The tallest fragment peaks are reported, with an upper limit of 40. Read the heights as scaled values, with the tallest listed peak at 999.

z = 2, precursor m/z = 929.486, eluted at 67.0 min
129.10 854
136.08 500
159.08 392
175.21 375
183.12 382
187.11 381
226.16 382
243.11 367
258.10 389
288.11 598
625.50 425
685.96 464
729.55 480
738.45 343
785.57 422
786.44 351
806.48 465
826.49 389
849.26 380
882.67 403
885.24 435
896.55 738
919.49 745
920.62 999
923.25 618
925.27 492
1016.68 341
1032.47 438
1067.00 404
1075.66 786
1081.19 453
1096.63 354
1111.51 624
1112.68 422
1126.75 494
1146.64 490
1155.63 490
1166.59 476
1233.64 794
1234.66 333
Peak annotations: 129.10 (a2) | 175.21 (y1) | 288.11 (b3) | 685.96 (y13++) | 729.55 (y14++) | 806.48 (y8) | 826.49 (b8) | 919.49 (y9) | 920.62 (precursor-H2O++) | 1032.47 (y10) | 1146.64 (y11) | 1233.64 (y12) | 1234.66 (y12 13C)
Peptide candidates:
#1 GVMISHSNIIASITGMAR | 0.99
Modified residues: none
Backbone bonds with an ion: 9 of 17
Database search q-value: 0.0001
Source protein: Fatty acid CoA ligase Acsl3 (Acsl3, Q9CZW4)
Precursor neutral mass: 1856.957 Da

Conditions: Sample species: Mus musculus. Enzyme used for proteolysis: trypsin. Instrument: Orbitrap Fusion, HCD. The fragment scans are low resolution (about ±0.5 m/z).